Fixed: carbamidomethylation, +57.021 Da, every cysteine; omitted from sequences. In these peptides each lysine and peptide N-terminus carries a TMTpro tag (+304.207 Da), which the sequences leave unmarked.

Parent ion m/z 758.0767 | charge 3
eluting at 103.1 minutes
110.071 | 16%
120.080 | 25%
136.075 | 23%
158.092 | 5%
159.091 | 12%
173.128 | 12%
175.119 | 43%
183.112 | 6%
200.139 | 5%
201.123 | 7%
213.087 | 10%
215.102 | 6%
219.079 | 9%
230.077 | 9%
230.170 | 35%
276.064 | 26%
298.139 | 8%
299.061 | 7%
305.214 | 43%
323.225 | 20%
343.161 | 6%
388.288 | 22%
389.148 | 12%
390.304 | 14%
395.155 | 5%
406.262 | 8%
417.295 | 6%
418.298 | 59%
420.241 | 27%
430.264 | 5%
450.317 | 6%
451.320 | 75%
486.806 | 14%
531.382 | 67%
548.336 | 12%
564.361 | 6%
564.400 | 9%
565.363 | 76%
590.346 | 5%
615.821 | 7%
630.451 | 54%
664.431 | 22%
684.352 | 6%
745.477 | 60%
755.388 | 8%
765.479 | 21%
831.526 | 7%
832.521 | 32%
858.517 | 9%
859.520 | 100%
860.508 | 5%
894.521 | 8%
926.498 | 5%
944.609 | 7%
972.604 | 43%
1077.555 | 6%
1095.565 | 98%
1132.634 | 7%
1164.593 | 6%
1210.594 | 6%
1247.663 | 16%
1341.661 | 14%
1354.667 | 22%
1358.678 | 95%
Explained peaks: y1 +K 451.320 | y2 +N 565.363 | y3 +V 664.431 | y4 +T 765.479 | y5 +E 894.521 | b1 +I 418.298 | b2 +L 531.382 | b3 +V 630.451 | b4 +D 745.477 | b5 +N 859.520 | b6 +L 972.604 | b7 +C 1132.634 | b8 +D 1247.663 | y2-NH3 548.336 | a1 390.304 | a5 831.526 | a6 944.609 | internal TV-CO 173.128 | internal TV-H2O 183.112 | internal TV 201.123 | internal VD 215.102 | internal DN 230.077 | internal CD 276.064 | internal DNL 343.161 | internal LCD 389.148 | tag ion 305.214
Putative IDs:
* ILVDNLCDMETVNK	confident
Elemental formula: C85[13C]14H168N20[15N]4O31S2; Precursor error: -0.8 ppm; Bonds covered: 13 of 13; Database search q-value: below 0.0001; Protein match: Protein phosphatase 1 regulatory subunit 12A (Ppp1r12a, Q9DBR7); Species: Mus musculus

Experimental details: Taxonomy: Mus musculus. Experimental condition: material: chondrocytes; extract: total protein (unenriched); fraction: 06. Protease: trypsin. The experiment used Orbitrap Fusion Lumos as its mass spectrometer.